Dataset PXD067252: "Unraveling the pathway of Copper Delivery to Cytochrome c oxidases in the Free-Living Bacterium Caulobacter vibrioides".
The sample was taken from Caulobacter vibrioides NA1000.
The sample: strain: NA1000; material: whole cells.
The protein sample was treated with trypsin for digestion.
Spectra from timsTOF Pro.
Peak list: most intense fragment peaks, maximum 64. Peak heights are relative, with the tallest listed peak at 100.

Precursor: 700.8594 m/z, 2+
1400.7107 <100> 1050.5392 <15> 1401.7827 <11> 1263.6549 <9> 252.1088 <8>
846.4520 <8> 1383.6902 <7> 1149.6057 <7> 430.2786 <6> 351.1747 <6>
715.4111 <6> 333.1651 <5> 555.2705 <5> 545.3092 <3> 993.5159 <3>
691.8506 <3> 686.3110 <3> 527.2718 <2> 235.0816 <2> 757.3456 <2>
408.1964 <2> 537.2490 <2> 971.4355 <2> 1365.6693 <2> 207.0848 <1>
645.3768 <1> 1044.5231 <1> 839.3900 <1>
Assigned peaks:
parent 1400.7107
y10 1050.5392
y12 1263.6549
b2 252.1088
y8 846.4520
y11 1149.6057
y4 430.2786
b3 351.1747
y7 715.4111
b3-H2O 333.1651
b5 555.2705
y5 545.3092
y9 993.5159
parent-H2O^2+ 691.8506
b6 686.3110
a5 527.2718
b2-NH3 235.0816
b7 757.3456
b4 408.1964
b5-H2O 537.2490
b9 971.4355
b8-NH3 839.3900
Top candidate: HNVGFMAVDALAR [99%]
Mods: none
Molecular formula: C61H97N19O17S
Theoretical neutral mass: 1399.7031 Da
Explained intensity: 90%
Species: Caulobacter vibrioides
Measured neutral mass: 1399.704 Da
Order taken from the database: A10-R13